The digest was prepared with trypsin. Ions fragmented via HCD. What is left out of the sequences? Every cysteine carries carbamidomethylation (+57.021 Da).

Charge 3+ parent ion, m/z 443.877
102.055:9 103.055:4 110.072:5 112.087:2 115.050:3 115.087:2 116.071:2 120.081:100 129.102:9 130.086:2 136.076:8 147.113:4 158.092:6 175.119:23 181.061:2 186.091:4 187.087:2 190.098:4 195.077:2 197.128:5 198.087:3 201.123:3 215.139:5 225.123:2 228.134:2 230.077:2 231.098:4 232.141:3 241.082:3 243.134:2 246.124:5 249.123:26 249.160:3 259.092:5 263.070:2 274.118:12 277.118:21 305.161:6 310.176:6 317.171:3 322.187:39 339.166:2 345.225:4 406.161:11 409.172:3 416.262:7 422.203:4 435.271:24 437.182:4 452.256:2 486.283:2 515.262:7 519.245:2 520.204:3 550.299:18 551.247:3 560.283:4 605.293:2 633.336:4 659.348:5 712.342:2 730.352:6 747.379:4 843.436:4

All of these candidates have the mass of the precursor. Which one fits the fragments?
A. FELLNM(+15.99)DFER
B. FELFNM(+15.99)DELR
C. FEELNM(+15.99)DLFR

It's C: FEELNM(+15.99)DLFR.

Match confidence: confident
Interpreted peaks: 175.119 [y1+] | 322.187 [y2+] | 435.271 [y3+] | 550.299 [y4+] | 277.118 [b2+] | 406.161 [b3+] | 519.245 [b4+] | 158.092 [y1-NH3+] | 305.161 [y2-NH3+] | 633.336 [y5-CH4SO+] | 747.379 [y6-CH4SO+] | 249.123 [a2+] | 215.139 [internal EL-CO] | 225.123 [internal EL-H2O] | 228.134 [internal LN] | 231.098 [internal EE-CO] | 241.082 [internal EE-H2O] | 243.134 [internal EL] | 259.092 [internal EE] | 263.070 [internal M(+15.99)D] | 102.055 [E immonium] | 112.087 [R-NH3 immonium] | 120.081 [F immonium]